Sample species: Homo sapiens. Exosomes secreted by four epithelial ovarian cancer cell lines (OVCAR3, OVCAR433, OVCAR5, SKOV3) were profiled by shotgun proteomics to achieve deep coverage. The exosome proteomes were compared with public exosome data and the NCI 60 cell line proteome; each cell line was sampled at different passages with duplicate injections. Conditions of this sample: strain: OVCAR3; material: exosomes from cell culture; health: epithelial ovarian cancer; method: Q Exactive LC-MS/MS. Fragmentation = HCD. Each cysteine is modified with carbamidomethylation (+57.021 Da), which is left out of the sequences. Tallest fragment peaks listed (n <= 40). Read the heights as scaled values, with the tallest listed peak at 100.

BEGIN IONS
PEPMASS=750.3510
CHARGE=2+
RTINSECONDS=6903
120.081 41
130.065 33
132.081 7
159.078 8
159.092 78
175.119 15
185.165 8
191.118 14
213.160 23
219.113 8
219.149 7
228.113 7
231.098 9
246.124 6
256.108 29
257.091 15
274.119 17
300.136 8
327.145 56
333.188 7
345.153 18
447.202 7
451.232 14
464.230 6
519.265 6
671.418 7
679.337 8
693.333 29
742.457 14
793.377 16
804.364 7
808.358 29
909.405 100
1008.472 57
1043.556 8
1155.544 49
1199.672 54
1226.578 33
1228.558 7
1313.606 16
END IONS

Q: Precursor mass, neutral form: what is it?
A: Multiplying (m/z − 1.00728) by 2 gives a neutral mass of 1498.687 Da.

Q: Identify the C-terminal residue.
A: Arginine, R.

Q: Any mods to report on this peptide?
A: Negative.

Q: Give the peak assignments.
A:
immonium F 120.081
immonium W 159.092
y1 175.119
AF-CO internal 191.118
AF internal 219.113
a2 246.124
b2-H2O 256.108
b2 274.119
b3-H2O 327.145
y3 333.188
b3 345.153
y4 519.265
y6 693.333
y7 808.358
y8 909.405
y9 1008.472
y10 1155.544
y11 1226.578
y12 1313.606

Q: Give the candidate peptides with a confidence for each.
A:
- WSAFVTDSSWSAR	0.99

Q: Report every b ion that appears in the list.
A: b2 and b3.

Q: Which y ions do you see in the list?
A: y1, y3, y4, y6, y7, y8, y9, y10, y11 and y12.